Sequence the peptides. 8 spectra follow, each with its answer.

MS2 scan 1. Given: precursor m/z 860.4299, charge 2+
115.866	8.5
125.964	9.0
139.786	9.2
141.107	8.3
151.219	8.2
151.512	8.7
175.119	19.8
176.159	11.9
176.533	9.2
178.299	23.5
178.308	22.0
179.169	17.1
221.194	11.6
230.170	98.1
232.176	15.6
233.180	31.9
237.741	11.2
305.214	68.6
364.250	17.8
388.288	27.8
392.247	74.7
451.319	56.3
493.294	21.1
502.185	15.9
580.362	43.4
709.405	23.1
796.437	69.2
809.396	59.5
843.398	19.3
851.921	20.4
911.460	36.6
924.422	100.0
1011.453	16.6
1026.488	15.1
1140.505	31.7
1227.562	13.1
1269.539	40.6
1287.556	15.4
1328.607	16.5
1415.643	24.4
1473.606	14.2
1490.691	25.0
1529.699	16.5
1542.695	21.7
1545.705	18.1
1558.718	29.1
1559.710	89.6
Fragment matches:
451.319  y1 +K(tmtpro)
580.362  y2 +E
709.405  y3 +E
796.437  y4 +S
911.460  y5 +D
1026.488  y6 +D
1227.562  y8 +SN
1328.607  y9 +T
392.247  b1 +(tmtpro)-S
493.294  b2 +T
809.396  b5 +SND
924.422  b6 +D
1011.453  b7 +S
1140.505  b8 +E
1269.539  b9 +E
364.250  a1
851.921  p-NH3++
305.214  cleaved tag
Best candidate: (tmtpro)-STSNDDSEEK(tmtpro)
Confidence: high, 99%
Mods: a TMTpro tag on the N-terminus and a TMTpro tag on K10; Cleavages seen: 8 of 9; Measured neutral mass: 1718.845 Da; Residues whose order the peaks leave open: S3-N4

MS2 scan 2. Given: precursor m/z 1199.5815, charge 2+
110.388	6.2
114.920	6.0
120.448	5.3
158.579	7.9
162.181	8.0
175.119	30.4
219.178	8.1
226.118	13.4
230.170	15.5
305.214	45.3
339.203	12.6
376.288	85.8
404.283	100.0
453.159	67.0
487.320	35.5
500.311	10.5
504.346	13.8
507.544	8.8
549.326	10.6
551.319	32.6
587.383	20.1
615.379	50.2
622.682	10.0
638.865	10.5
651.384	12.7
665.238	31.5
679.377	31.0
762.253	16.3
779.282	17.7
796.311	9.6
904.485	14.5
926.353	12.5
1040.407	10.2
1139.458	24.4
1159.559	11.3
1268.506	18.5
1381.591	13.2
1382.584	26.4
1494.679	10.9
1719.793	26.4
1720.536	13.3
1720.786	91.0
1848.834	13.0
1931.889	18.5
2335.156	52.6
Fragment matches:
175.119  y1 +R
453.159  y3 +C[+45.9877]E
665.238  y5 +PD
779.282  y6 +N
926.353  y7 +F
1139.458  y9 +VN
1268.506  y10 +E
1381.591  y11 +L
1494.679  y12 +I
1719.793  y14 +PQ
404.283  b1 +[+304.2071]-V
551.319  b2 +M[+15.9949]
679.377  b3 +Q
904.485  b5 +PQ
762.253  y6-NH3
487.320  b2-CH4SO
615.379  b3-CH4SO
376.288  a1
651.384  a3
226.118  internal QP
339.203  internal PQI
305.214  cleaved tag
Best candidate: [+304.2071]-VM[+15.9949]QPQILEVNFNPDC[+45.9877]ER
Confidence: fairly high, 90%
Measured neutral mass: 2397.148 Da

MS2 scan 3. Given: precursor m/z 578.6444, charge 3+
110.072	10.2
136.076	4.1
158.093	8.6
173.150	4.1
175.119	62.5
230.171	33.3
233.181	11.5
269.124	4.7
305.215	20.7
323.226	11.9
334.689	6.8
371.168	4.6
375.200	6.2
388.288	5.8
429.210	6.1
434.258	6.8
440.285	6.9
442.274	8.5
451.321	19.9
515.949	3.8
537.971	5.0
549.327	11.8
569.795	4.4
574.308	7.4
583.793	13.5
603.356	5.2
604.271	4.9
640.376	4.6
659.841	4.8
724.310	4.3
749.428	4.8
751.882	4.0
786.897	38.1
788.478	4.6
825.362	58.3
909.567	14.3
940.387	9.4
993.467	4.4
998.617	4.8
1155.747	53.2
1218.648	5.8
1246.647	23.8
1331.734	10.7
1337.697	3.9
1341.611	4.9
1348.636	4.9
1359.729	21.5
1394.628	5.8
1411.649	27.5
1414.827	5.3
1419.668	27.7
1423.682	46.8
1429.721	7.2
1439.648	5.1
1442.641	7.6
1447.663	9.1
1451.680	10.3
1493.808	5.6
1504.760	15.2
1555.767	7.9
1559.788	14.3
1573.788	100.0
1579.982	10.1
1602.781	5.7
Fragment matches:
175.119  y1 +R
375.200  y3 +AE
724.310  y6 +SC[+45.9877]L
825.362  y7 +T
940.387  y8 +D
909.567  b3 +[+304.2071]-GK[+304.2071]D
549.327  b5++ +TS
1246.647  b6 +C[+45.9877]
1359.729  b7 +L
158.093  y1-NH3
1218.648  a6
1331.734  a7
305.215  cleaved tag
Best candidate: [+304.2071]-GK[+304.2071]DTSC[+45.9877]LAER
Confidence: fairly high, 90%
Measured neutral mass: 1732.911 Da

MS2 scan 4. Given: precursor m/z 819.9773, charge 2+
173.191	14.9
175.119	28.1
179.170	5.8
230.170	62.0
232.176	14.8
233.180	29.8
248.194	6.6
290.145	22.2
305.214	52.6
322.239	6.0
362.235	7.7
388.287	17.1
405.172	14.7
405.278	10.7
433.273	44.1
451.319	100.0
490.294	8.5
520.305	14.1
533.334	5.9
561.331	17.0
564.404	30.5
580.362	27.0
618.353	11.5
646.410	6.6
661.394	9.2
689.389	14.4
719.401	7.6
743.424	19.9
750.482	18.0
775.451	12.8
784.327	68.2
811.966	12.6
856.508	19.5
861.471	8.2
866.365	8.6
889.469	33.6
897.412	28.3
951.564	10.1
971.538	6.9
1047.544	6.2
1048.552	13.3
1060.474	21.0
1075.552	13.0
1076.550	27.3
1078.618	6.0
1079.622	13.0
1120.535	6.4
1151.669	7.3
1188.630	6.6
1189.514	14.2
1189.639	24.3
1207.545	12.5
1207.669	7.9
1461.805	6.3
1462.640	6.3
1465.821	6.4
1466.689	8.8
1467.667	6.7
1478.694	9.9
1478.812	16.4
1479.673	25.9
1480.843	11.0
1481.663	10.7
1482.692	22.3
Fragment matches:
451.319  y1 +K(tmtpro)
564.404  y2 +L
750.482  y3 +W
1078.618  y7
433.273  b1 +(tmtpro)-Q
561.331  b2 +Q
618.353  b3 +G
689.389  b4 +A
889.469  b6 +EA
1075.552  b7 +W
1188.630  b8 +L
405.278  a1
533.334  a2
661.394  a4
861.471  a6
305.214  cleaved tag
Best candidate: (tmtpro)-QQGAEAWLK(tmtpro)
Confidence: high, 99%
Mods: a TMTpro tag on the N-terminus and a TMTpro tag on K9; Cleavages seen: 7 of 8; Measured neutral mass: 1637.940 Da; Residues whose order the peaks leave open: E5-A6

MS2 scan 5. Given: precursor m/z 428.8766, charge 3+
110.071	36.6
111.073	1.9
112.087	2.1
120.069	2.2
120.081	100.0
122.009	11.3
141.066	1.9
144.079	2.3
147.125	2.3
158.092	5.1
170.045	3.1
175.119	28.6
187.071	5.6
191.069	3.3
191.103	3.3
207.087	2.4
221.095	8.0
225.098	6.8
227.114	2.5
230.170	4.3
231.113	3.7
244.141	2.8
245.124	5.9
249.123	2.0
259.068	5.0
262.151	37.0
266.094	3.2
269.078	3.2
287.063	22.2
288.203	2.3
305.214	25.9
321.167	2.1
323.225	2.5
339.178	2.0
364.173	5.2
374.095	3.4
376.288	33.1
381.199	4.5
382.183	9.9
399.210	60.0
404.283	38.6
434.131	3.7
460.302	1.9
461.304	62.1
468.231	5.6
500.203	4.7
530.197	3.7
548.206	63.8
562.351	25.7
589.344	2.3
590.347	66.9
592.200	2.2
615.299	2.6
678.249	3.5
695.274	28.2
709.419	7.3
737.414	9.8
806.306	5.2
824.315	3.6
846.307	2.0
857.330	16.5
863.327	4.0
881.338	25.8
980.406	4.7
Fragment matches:
175.119  y1 +R
262.151  y2 +S
399.210  y3 +H
548.206  y4 +C[+45.9877]
695.274  y5 +F
824.315  y6 +E
881.338  y7 +G
404.283  b1 +[+304.2071]-V
461.304  b2 +G
590.347  b3 +E
737.414  b4 +F
158.092  y1-NH3
244.141  y2-H2O
245.124  y2-NH3
381.199  y3-H2O
382.183  y3-NH3
191.103  y3-H2O++
530.197  y4-H2O
266.094  y4-NH3++
678.249  y5-NH3
806.306  y6-H2O
863.327  y7-H2O
376.288  a1
562.351  a3
709.419  a4
187.071  internal GE
207.087  internal HS-H2O
225.098  internal HS
259.068  internal C[+45.9877]H-CO
287.063  internal C[+45.9877]H
374.095  internal C[+45.9877]HS
434.131  internal FC[+45.9877]H
110.071  Imm-H
112.087  Imm-R-NH3
120.081  Imm-F
305.214  cleaved tag
111.073  Imm-H M+1
Best candidate: [+304.2071]-VGEFC[+45.9877]HSR
Confidence: fairly high, 90%
Measured neutral mass: 1283.608 Da

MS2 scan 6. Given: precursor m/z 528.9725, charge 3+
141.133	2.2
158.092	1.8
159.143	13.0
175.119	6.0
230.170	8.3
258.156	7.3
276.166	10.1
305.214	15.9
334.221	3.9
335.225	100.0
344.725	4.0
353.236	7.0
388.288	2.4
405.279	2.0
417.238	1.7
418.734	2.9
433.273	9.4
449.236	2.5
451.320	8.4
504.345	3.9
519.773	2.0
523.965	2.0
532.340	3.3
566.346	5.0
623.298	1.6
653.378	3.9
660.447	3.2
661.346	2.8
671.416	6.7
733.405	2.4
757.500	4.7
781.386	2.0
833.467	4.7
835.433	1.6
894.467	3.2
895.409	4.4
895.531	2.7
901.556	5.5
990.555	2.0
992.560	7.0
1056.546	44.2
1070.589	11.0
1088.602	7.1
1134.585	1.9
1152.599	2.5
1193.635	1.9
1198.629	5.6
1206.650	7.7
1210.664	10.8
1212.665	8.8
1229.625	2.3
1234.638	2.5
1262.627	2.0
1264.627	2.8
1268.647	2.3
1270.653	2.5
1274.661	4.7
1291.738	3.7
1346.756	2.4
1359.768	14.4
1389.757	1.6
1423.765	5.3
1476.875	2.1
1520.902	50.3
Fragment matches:
451.320  y1 +K(tmtpro)
566.346  y2 +D
653.378  y3 +S
449.236  y5++ +PM(ox)
433.273  b1 +(tmtpro)-Q
532.340  b2 +V
344.725  b3++ +R
1134.585  b7
833.467  y5-CH4SO
417.238  y5-CH4SO++
671.416  b3-NH3
1070.589  b7-CH4SO
405.279  a1
504.345  a2
660.447  a3
305.214  cleaved tag
Best candidate: (tmtpro)-QVRPM(ox)SDK(tmtpro)
Confidence: fairly high, 90%
Mods: a TMTpro tag on the N-terminus, oxidation on M5 and a TMTpro tag on K8; Cleavages seen: 6 of 7; Measured neutral mass: 1583.896 Da; Residues whose order the peaks leave open: P4-M5

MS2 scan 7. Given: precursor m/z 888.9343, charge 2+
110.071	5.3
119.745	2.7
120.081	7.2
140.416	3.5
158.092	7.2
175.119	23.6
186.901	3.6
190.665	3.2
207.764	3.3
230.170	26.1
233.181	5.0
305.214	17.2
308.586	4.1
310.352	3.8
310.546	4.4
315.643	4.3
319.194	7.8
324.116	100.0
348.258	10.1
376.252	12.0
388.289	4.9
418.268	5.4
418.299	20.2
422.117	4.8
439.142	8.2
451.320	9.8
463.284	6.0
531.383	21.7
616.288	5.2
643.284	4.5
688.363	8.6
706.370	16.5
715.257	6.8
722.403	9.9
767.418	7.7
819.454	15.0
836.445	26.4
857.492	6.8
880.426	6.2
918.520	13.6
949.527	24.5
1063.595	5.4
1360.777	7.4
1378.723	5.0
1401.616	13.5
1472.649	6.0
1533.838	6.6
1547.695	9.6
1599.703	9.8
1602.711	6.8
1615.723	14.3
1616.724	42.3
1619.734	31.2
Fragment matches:
175.119  y1 +R
324.116  y2 +C[+45.9877]
439.142  y3 +D
715.257  y5 +FE
1401.616  y12
376.252  b1 +[+304.2071]-A
463.284  b2 +S
722.403  b5 +STA
836.445  b6 +N
949.527  b7 +L
158.092  y1-NH3
422.117  y3-NH3
348.258  a1
880.426  p-NH3++
120.081  Imm-F
305.214  cleaved tag
Best candidate: [+304.2071]-ASSTANLIFEDC[+45.9877]R
Confidence: fairly high, 90%
Measured neutral mass: 1775.854 Da

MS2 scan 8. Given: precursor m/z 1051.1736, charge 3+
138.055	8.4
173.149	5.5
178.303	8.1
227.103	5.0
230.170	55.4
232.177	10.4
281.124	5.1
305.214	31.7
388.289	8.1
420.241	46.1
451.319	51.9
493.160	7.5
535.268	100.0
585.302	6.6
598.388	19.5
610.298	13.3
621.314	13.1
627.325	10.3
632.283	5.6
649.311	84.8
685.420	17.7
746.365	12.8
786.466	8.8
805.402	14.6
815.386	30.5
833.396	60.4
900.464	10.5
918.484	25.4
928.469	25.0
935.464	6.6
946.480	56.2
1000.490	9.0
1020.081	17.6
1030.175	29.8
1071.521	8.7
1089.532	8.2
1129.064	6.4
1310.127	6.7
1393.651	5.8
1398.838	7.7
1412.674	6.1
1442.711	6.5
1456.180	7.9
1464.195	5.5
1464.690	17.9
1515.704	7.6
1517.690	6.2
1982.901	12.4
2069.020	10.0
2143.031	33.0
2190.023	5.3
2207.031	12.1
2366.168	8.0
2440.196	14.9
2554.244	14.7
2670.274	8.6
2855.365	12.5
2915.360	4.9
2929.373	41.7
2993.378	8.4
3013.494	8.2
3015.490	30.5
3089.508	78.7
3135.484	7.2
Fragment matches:
451.319  y1 +K[+304.2071]
598.388  y2 +F
685.420  y3 +S
786.466  y4 +T
935.464  y5 +C[+45.9877]
420.241  b1 +[+304.2071]-D
535.268  b2 +D
649.311  b3 +N
746.365  b4 +P
833.396  b5 +S
946.480  b6 +L
1089.532  y7-CH4SO
1515.704  y11-CH4SO
632.283  b3-NH3
815.386  b5-H2O
928.469  b6-H2O
621.314  a3
805.402  a5
918.484  a6
227.103  internal PE
627.325  internal PPFER
305.214  cleaved tag
Best candidate: [+304.2071]-DDNPSLPPFERPEAEAM[+15.9949]C[+45.9877]TSFK[+304.2071]
Confidence: fairly high, 90%
Measured neutral mass: 3150.499 Da

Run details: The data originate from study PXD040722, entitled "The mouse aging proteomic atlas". Sample from Mus musculus. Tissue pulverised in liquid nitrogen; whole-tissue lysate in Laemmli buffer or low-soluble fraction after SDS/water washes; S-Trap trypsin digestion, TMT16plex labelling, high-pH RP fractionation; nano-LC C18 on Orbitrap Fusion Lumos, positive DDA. The proteins had been digested by trypsin. Instrument: Orbitrap Fusion Lumos.